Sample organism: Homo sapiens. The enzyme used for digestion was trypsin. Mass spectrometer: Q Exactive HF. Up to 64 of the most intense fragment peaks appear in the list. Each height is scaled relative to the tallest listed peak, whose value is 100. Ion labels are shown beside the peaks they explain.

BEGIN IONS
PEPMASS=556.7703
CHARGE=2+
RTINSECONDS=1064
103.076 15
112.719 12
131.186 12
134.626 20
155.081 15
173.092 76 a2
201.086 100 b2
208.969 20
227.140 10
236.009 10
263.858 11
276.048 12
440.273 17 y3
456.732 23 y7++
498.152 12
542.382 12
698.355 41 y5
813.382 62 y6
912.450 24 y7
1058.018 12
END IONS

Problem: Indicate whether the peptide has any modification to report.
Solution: Negative.

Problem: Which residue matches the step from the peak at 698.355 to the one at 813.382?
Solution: The spacing of 115.027 matches aspartate (D), whose residue mass is 115.027.

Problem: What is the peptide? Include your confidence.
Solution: AEVDEEHRK
P(correct): 0.99